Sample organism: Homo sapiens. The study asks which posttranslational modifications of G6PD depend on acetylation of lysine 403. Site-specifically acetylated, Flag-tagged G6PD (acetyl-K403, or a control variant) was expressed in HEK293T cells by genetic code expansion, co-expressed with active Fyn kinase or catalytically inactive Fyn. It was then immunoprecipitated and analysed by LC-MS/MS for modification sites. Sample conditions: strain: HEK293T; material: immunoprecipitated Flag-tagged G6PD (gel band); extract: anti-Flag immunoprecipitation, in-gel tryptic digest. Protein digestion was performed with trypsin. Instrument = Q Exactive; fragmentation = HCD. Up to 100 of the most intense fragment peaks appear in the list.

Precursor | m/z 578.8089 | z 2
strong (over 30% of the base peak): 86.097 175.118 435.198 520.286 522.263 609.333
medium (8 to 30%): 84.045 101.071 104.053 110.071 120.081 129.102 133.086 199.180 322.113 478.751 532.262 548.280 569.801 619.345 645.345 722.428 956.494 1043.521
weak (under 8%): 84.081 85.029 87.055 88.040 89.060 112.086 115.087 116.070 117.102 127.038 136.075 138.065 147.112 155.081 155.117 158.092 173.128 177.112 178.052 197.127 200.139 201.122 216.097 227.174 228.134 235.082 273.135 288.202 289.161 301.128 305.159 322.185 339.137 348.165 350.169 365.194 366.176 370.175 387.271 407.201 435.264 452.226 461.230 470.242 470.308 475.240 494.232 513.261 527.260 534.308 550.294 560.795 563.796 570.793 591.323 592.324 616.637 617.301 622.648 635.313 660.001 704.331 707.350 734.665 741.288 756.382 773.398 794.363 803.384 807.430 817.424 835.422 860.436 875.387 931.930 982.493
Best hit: LSN[-17.0265]HISSLFR [70%]
Fragment annotation:
175.118: y1
322.185: y2
435.264: y3
609.333: y5
722.428: y6
956.494: y8
478.751: y8^2
1043.521: y9
522.263: y9^2
201.122: b2
435.198: b4
548.280: b5
635.313: b6
835.422: b8
982.493: b9
158.092: y1-NH3
305.159: y2-NH3
591.323: y5-H2O
470.242: y8-NH3^2
513.261: y9-H2O^2
617.301: b6-H2O
704.331: b7-H2O
817.424: b8-H2O
173.128: a2
407.201: a4
520.286: a5
807.430: a8
569.801: prec-H2O^2
235.082: internal N[-17.0265]H
322.113: internal SN[-17.0265]H
348.165: internal N[-17.0265]HI
86.097: imm(L/I)
110.071: imm(H)
112.086: imm(R-NH3)
120.081: imm(F)